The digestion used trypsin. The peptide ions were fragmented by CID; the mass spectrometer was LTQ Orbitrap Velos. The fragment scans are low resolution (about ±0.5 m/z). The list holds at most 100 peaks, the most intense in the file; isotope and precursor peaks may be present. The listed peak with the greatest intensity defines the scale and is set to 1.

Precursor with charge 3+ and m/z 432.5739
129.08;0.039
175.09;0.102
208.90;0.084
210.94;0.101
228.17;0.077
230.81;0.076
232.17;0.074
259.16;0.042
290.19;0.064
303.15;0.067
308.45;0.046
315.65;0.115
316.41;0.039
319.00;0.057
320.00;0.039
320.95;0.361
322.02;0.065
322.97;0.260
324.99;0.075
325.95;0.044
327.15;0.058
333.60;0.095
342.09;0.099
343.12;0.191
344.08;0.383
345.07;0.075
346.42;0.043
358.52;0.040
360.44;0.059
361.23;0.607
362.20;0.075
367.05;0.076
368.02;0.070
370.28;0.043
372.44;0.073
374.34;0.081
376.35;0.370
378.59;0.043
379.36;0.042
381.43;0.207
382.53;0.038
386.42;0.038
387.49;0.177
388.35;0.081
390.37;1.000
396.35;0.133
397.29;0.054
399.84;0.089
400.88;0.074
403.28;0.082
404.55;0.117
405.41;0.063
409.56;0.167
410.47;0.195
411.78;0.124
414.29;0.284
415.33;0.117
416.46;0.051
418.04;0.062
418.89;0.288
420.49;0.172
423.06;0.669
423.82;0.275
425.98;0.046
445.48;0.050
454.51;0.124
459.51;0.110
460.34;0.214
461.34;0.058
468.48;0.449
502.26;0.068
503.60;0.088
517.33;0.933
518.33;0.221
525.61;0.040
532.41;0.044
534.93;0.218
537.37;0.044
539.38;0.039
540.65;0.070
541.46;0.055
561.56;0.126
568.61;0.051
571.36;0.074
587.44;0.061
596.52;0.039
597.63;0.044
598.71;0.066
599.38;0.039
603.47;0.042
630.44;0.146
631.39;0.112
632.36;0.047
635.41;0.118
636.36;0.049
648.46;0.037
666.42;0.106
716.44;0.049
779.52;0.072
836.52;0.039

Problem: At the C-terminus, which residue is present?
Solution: Arginine (R).

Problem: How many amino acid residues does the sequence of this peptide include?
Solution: The peptide has 12 residues.

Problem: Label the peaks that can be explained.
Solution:
175.09 → y1
290.19 → y2
361.23 → y3
460.34 → y4
517.33 → y5
630.44 → y6
315.65 → y6²⁺
534.93 → y10²⁺
399.84 → y11³⁺
228.17 → b2
537.37 → b5
666.42 → b6
333.60 → b6²⁺
779.52 → b7
390.37 → b7²⁺
836.52 → b8
418.89 → b8²⁺
468.48 → b9²⁺
561.56 → b11²⁺
381.43 → b7-H2O²⁺
459.51 → b9-H2O²⁺
362.20 → y3+i
461.34 → y4+i
518.33 → y5+i

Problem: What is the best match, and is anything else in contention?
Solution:
#1 VKHATEIGVADR, confident, 99%

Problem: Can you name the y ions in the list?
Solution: y1, y2, y3, y4, y5, y6, y10 and y11.